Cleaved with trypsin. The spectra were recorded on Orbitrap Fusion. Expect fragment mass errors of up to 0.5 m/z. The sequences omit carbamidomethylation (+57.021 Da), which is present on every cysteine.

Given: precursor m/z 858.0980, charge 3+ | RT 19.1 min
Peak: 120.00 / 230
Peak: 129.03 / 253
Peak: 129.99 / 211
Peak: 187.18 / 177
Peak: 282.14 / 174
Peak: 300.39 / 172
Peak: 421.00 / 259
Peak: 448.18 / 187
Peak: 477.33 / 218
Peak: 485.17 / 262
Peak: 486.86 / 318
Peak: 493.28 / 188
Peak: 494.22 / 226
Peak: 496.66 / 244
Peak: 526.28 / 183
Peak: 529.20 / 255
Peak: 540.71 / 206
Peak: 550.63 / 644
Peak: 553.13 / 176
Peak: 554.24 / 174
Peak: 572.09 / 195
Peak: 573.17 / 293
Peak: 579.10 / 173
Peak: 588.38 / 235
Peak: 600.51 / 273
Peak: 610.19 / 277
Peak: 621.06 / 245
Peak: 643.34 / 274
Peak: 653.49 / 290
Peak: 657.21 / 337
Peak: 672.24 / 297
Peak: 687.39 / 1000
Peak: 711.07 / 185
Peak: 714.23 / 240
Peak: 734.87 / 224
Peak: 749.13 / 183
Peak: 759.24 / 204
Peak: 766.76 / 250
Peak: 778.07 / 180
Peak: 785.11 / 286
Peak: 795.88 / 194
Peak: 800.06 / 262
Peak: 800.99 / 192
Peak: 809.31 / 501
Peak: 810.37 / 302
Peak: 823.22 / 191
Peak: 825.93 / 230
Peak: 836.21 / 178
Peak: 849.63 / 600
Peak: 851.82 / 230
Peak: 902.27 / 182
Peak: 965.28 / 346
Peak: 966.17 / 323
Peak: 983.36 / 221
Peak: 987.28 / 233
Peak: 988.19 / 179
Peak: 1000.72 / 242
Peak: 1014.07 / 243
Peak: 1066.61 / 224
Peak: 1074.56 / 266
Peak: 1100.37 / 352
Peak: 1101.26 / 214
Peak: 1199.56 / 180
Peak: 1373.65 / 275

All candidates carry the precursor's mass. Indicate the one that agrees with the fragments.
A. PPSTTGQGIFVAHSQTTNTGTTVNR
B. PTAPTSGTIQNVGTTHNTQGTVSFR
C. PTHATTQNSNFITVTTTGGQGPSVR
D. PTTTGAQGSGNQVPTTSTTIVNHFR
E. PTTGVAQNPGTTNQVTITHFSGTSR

Answer: D
Tally of matched b and y ions: 2 for A, 3 for B, 9 for C, 16 for D and 4 for E.

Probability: 0.99
Annotation:
120.00 immonium F
282.14 b3-H2O
486.86 b11²⁺
494.22 y8²⁺
529.20 b6
550.63 b12²⁺
573.17 y4
588.38 y10²⁺
600.51 b13²⁺
657.21 b7
672.24 y5
687.39 y12²⁺
714.23 b8
825.93 y24³⁺
1000.72 b21²⁺
1074.56 y9
1100.37 b12
1101.26 b12+i
1199.56 b24²⁺ or b13
1373.65 y12